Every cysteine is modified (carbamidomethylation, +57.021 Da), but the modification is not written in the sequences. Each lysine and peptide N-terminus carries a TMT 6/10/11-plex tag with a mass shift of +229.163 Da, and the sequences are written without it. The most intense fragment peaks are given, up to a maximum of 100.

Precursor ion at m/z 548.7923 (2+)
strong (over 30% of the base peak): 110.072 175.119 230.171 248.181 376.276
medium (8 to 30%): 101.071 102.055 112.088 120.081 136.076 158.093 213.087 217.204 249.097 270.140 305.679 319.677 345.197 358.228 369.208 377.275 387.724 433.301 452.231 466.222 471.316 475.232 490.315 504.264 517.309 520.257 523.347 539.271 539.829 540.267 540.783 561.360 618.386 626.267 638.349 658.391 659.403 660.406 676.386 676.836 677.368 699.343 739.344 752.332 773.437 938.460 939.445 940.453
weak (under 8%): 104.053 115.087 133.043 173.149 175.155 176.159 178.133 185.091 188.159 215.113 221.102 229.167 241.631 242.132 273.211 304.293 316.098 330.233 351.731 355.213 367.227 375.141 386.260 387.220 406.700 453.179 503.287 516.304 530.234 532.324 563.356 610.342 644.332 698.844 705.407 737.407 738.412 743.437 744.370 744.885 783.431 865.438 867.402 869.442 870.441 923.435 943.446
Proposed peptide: QIFSCGR
Confidence: 90%
Elemental formula: C44[13C]4H78N13[15N]O13S
Monoisotopic mass: 1095.5698 Da
Share of listed intensity explained: 22%
Bonds covered: 6 of 6
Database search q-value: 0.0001
Protein match: SWI/SNF-related matrix-associated actin-dependent regulator of chromatin subfamily D member 2 (Smarcd2, O54772)
Fragment matches:
mz,ion
175.12,y1
626.27,y5
739.34,y6
358.23,b1
471.32,b2
618.39,b3
705.41,b4
865.44,b5
158.09,y1-17
215.11,y2-17
375.14,y3-17
330.23,a1
101.07,immonium Q
112.09,immonium R-17
120.08,immonium F
133.04,immonium C(cam)
230.17,tag ion

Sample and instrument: Biological source: Rattus norvegicus. Digestion of the proteins employed trypsin. Acquired on Q Exactive HF with HCD.